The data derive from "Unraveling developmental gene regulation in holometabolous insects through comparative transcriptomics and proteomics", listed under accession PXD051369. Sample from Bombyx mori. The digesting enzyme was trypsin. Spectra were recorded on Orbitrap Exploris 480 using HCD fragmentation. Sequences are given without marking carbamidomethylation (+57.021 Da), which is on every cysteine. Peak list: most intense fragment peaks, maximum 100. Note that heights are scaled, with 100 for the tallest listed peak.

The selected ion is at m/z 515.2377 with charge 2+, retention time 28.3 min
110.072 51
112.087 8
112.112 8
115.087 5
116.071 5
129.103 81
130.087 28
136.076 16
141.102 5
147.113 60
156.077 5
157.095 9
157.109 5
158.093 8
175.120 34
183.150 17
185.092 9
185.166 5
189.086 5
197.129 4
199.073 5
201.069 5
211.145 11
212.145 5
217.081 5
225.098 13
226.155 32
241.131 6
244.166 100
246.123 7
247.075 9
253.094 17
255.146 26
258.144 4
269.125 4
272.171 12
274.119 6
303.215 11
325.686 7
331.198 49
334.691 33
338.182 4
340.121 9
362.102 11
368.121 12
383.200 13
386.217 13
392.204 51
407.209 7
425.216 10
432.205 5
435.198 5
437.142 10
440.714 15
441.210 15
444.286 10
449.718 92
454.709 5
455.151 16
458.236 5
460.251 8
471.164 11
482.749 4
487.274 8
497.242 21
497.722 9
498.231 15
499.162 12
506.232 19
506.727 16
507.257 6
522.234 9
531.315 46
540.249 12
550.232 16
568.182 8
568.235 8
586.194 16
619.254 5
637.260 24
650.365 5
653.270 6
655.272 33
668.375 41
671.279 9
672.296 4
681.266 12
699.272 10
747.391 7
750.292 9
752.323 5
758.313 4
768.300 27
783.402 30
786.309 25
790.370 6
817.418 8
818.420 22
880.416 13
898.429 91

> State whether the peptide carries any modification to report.
Yes, it has deamidation on N2.

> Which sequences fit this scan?
MN(+0.98)DHSISPK
Posterior probability: 0.99

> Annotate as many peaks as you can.
244.166: y2
449.718: y8(2+)
898.429: y8
129.103: y1-H2O
147.113: y1
110.072: immonium H
392.204: y7(2+)
331.198: y3
531.315: y5
668.375: y6
334.691: y6(2+)
226.155: y2-H2O
783.402: y7
130.087: y1-NH3
768.300: b7-H2O
786.309: b7
506.232: precursor-H2O(2+)
253.094: int(DH)
455.151: int(N(+0.98)DHS)
586.194: b5
506.727: precursor-NH3(2+)
440.714: y8-H2O(2+)
225.098: int(HS)
880.416: y8-H2O
383.200: y7-H2O(2+)
368.121: int(N(+0.98)DH)
499.162: b4
681.266: b6-H2O
471.164: a4
362.102: b3
699.272: b6
444.286: y4
425.216: int(HSIS)
247.075: b2
185.092: int(SP)
671.279: a6
568.182: b5-H2O
325.686: y6-H2O(2+)
650.365: y6-H2O
338.182: int(HSI)
758.313: a7